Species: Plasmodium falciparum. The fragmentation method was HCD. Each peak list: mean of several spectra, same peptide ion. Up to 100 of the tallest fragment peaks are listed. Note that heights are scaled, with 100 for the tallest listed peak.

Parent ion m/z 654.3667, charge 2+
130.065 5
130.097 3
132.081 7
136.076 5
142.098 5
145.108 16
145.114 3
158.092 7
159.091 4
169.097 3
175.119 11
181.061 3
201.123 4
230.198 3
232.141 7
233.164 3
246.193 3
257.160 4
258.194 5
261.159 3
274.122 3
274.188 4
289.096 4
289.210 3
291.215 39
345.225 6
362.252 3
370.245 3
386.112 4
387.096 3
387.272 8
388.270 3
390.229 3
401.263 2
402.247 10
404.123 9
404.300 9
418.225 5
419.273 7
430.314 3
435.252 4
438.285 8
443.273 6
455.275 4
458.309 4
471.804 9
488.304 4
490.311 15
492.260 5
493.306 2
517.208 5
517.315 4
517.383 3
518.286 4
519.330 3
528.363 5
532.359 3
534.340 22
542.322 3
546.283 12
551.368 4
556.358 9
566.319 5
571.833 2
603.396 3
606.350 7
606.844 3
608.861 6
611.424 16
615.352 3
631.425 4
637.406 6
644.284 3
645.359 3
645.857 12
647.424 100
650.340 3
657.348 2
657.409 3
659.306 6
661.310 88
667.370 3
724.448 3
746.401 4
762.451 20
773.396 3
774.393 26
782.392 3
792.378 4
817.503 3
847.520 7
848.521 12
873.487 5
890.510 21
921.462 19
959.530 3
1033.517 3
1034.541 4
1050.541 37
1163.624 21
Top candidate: (+144.10)-LC(+57.02)QDIFLVR
Match confidence: confident, 99%
Mods: an iTRAQ 4-plex tag on the N-terminus and carbamidomethylation on C2 | Calculated mass: 1306.7189 Da | Intensity explained: 57%
Fragment ions: 145.108 = cleaved tag | 158.092 = y1-NH3 | 175.119 = y1 | 230.198 = a1 | 233.164 = int IF-CO | 257.160 = y2-NH3 | 258.194 = b1 | 261.159 = int IF | 274.188 = y2 | 289.096 = int C(+57.02)Q | 370.245 = y3-NH3 | 387.272 = y3 | 388.270 = y3 iso1 | 390.229 = a2 | 404.123 = int C(+57.02)QD | 418.225 = b2 | 517.208 = int C(+57.02)QDI | 517.315 = y4-NH3 | 518.286 = a3 | 534.340 = y4 | 546.283 = b3 | 644.284 = b4-NH3 | 645.359 = precursor-H2O++ | 645.857 = precursor-NH3++ | 647.424 = y5 | 661.310 = b4 | 746.401 = a5 | 762.451 = y6 | 774.393 = b5 | 873.487 = y7-NH3 | 890.510 = y7 | 921.462 = b6 | 1033.517 = y8-NH3 | 1034.541 = b7 | 1050.541 = y8